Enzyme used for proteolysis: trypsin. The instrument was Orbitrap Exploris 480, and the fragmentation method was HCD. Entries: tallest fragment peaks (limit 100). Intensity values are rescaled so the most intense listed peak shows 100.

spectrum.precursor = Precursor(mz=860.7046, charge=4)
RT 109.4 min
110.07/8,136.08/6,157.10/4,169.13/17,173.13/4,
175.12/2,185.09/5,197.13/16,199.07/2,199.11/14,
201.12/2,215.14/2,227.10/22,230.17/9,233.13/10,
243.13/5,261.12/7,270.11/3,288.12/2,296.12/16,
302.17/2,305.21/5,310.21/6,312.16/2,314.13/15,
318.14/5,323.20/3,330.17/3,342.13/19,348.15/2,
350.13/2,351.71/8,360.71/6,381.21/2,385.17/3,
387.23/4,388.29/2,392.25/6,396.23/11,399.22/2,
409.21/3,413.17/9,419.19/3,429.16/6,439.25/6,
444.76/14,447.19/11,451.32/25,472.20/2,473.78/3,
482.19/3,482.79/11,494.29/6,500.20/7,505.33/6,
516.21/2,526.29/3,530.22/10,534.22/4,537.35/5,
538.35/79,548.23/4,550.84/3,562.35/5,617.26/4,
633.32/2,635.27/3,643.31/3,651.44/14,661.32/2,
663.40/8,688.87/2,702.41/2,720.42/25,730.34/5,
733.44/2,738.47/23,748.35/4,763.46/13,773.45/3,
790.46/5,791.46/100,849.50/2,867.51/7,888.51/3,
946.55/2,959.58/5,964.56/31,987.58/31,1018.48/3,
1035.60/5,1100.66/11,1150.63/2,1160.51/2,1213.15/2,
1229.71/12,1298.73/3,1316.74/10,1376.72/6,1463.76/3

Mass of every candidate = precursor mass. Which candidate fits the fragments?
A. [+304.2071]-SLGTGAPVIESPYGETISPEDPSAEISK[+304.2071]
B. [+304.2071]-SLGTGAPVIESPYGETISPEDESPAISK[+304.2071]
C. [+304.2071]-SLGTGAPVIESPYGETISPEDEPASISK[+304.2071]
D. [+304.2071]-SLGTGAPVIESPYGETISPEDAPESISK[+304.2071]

D: [+304.2071]-SLGTGAPVIESPYGETISPEDAPESISK[+304.2071]. b and y ions matched in the spectrum: 19 for A, 19 for B, 20 for C and 23 for D.

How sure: 0.99
Annotation: 136.08 -> immonium Y; 157.10 -> internal SP-CO; 169.13 -> internal PV-CO; 173.13 -> internal IS-CO; 185.09 -> internal SP; 197.13 -> internal PV; 199.11 -> internal PE-CO; 201.12 -> internal IS; 215.14 -> internal TI; 227.10 -> internal PE; 233.13 -> internal PY-CO; 243.13 -> internal IE; 261.12 -> internal PY; 270.11 -> internal GET-H2O; 288.12 -> internal GET; 296.12 -> internal ESP-H2O; 302.17 -> internal TIS; 305.21 -> whole tag; 310.21 -> internal PVI; 312.16 -> internal IES-H2O; 314.13 -> internal ESP; 318.14 -> internal PYG; 330.17 -> internal IES; 342.13 -> internal PED; 348.15 -> internal SPY; 350.13 -> internal YGE; 385.17 -> internal APES; 392.25 -> b1; 399.22 -> internal TISP; 413.17 -> internal PEDA; 429.16 -> internal SPED; 439.25 -> internal PVIE; 447.19 -> internal PYGE; 451.32 -> y1; 473.78 -> y6-H2O++; 482.79 -> y6++; 505.33 -> b2; 526.29 -> internal PVIES; 538.35 -> y2; 548.23 -> internal PYGET; 562.35 -> b3; 651.44 -> y3; 661.32 -> internal PYGETI; 663.40 -> b4; 688.87 -> y10++; 702.41 -> b5-H2O; 720.42 -> b5; 738.47 -> y4; 763.46 -> a6; 773.45 -> b6-H2O; 791.46 -> b6; 849.50 -> y5-H2O; 867.51 -> y5; 888.51 -> b7; 946.55 -> y6-H2O; 959.58 -> a8; 964.56 -> y6; 987.58 -> b8; 1035.60 -> y7; 1100.66 -> b9; 1150.63 -> y8; 1229.71 -> b10; 1298.73 -> b11-H2O; 1316.74 -> b11; 1376.72 -> y10; 1463.76 -> y11